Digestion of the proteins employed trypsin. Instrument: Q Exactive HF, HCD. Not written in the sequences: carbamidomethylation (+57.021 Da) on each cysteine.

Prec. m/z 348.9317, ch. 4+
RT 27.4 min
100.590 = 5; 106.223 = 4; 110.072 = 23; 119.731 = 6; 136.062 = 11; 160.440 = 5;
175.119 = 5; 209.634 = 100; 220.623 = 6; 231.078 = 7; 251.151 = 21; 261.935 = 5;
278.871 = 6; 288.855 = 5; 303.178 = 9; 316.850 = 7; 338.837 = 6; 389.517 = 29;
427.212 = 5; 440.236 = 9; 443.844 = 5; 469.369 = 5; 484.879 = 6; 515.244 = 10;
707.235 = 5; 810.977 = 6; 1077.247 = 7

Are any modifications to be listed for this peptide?
Modifications to report: none.

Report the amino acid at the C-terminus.
Arginine [R].

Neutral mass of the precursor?
It comes to 1391.698 Da, via (m/z − 1.00728) × 4.

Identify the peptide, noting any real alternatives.
LLHMEDTLHQR
Confidence in the match: 0.99

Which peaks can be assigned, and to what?
175.119 y1, 303.178 y2, 440.236 y3, 220.623 y3^2, 515.244 y8^2, 389.517 y9^3, 427.212 y10^3, 110.072 imm H

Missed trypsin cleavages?
The peptide contains none.

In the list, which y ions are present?
y1, y2, y3, y8, y9 and y10.

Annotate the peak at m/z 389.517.
m/z 389.517 is y9^3: the last 9 residues (HMEDTLHQR), charge 3+.